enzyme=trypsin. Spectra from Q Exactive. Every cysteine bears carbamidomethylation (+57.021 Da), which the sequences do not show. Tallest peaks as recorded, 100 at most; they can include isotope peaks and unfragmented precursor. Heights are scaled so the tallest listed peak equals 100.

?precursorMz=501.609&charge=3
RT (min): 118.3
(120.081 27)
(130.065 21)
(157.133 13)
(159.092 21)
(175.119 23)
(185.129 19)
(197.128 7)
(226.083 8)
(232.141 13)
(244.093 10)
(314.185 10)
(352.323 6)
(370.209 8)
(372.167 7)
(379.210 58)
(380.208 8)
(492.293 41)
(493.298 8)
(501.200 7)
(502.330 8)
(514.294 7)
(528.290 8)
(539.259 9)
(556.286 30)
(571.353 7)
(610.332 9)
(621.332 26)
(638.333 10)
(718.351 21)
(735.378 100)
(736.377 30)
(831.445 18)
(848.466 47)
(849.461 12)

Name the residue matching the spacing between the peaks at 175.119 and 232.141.
The residue matching the gap of 57.022 is glycine (G), residue mass 57.021.

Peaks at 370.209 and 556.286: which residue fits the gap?
A gap of 186.077 fits tryptophan (W), residue mass 186.079.

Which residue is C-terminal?
R, arginine.

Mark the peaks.
y1 175.119; y2 232.141; y3 379.210; y4 492.293; y5 621.332; y6 735.378; y7 848.466; b2 185.129; b4 370.209; b5 556.286; y6-NH3 718.351; y7-NH3 831.445; b5-NH3 539.259; b6-NH3 638.333; a2 157.133; a5 528.290; internal NE-H2O 226.083; internal NE 244.093; internal ANW 372.167; imm F 120.081; imm W 159.092; y4 iso1 493.298; y6 iso1 736.377

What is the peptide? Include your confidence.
{"LAANWVINELFGR": "99%"}

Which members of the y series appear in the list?
y1, y2, y3, y4, y5, y6 and y7.

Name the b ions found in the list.
b2, b4 and b5.